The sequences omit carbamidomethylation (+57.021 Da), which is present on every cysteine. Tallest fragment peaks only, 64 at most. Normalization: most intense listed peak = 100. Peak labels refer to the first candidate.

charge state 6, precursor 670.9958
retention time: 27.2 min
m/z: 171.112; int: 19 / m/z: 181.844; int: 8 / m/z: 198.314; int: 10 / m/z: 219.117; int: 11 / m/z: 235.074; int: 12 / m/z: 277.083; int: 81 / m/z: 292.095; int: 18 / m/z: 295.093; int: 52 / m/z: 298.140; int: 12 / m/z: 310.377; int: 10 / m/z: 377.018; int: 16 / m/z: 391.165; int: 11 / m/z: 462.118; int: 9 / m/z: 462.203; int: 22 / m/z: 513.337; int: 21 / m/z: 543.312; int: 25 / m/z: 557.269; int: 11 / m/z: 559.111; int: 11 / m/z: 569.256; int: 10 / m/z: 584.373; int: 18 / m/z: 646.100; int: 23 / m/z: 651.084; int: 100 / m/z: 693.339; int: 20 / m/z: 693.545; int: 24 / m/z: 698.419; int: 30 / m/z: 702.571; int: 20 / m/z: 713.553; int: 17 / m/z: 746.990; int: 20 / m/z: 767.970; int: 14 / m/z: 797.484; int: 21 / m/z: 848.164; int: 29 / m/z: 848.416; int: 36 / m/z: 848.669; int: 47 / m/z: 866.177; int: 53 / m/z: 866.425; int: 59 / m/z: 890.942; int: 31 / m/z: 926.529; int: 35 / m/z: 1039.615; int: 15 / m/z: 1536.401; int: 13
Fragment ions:
m/z 513.34: y5
m/z 584.37: y6 +A
m/z 698.42: y7 +N
m/z 797.48: y8 +V
m/z 926.53: y9 +E
m/z 1039.62: y10 +I
m/z 171.11: b2 +VA
m/z 462.20: b5 +GSM[Oxidation]
Assignment: VAGSM[Oxidation]VASGDM[Oxidation]AHATHPNYPERHEPGHLIEVNAGPVLK
ID confidence: 0.60
Other possibilities: nothing close

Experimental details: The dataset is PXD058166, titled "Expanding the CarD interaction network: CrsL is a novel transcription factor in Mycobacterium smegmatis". The sample derives from Mycolicibacterium smegmatis. Proteins were cut into peptides with trypsin. Instrument = Orbitrap Fusion Lumos; fragmentation = HCD.